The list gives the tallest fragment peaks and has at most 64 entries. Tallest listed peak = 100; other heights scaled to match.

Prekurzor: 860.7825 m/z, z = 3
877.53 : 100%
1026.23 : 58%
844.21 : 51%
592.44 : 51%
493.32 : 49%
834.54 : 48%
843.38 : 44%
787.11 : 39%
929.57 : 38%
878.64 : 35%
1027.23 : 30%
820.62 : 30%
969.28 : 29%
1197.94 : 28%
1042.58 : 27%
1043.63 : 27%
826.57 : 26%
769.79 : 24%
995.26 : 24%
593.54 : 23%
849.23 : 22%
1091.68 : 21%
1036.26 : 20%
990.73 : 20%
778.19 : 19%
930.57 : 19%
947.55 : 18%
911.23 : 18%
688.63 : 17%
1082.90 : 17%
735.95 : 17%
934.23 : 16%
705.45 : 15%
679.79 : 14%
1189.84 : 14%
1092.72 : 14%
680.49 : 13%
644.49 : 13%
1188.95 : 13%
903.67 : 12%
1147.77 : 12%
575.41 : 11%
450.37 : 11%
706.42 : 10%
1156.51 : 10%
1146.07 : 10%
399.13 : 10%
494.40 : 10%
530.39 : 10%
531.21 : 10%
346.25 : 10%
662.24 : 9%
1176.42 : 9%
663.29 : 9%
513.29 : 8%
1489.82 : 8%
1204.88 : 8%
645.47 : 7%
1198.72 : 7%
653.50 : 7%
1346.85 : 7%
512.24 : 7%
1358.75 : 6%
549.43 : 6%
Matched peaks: {"y7": 877.53, "y18^2": 1026.23, "y4": 592.44, "y3": 493.32, "b16-H2O^2": 843.38, "b15-H2O^2": 787.11, "b9": 929.57, "y7 13C": 878.64, "y6": 820.62, "y17^2": 969.28, "y21^2": 1197.94, "b10": 1042.58, "y14^2": 826.57, "b19^2": 995.26, "y4 13C": 593.54, "y9": 1091.68, "y8": 990.73, "b9 13C": 930.57, "y19^2": 1082.90, "y5": 705.45, "b13^2": 679.79, "y9 13C": 1092.72, "b6": 644.49, "y4-NH3": 575.41, "y3 13C": 494.40, "b5": 530.39, "y2": 346.25, "b14": 1489.82, "y11-H2O^2": 653.50, "b5-H2O": 512.24, "b13": 1358.75}
Peptide call: SVTELNGDIITNTMTLGDIVFK(+43.01)R
Confidence: probable
Modified residues: carbamylation on K22
Calculated monoisotopic mass: 2579.3265 Da
Error: -0.3 ppm
Share of listed intensity explained: 61%
Neutral mass: 2579.326 Da
Order not shown by the fragments: S1-V2, T3-E4, G7-I9, T11-T13, K22-R23

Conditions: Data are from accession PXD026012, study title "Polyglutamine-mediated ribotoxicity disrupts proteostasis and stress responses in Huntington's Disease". The study's record names Homo sapiens and Mus musculus. Sample conditions: method: CID, ion trap MS/MS peak list (MaxQuant). Proteolysis: trypsin. Fragments were measured at unit resolution, so match them within 0.5 m/z.